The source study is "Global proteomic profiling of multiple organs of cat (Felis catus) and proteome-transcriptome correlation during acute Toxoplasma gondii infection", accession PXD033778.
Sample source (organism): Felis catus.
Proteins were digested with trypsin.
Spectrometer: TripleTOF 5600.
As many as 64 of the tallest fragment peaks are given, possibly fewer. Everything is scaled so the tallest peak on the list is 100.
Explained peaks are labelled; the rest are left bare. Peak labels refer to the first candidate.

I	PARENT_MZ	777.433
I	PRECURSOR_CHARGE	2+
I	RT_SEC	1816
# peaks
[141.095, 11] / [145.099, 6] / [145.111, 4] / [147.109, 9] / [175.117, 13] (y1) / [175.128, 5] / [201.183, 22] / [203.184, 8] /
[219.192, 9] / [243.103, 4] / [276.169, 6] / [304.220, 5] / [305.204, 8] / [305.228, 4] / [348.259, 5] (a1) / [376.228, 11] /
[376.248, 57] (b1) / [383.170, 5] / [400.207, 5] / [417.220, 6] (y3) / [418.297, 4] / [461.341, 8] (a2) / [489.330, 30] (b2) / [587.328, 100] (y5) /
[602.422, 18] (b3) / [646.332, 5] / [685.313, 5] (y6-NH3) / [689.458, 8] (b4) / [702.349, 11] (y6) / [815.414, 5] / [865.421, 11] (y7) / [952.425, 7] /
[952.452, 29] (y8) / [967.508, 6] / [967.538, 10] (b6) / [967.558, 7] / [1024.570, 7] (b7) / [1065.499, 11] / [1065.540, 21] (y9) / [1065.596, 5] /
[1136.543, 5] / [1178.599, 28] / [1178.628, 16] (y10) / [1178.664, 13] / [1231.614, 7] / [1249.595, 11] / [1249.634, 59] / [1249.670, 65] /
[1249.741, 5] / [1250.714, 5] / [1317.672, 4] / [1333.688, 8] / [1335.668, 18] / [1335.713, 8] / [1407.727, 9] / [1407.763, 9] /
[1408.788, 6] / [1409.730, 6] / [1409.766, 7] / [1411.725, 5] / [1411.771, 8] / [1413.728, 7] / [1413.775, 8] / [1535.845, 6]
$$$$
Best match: (itraq8)-ALLSYDGLNQR
P(correct): 99%
Competing matches: nothing close
Molecular formula: C61[13C]7H112N19[15N]O21
Monoisotopic mass: 1552.8516 Da
Cleavages seen: 9 of 10
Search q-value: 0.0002
Neutral mass: 1552.851 Da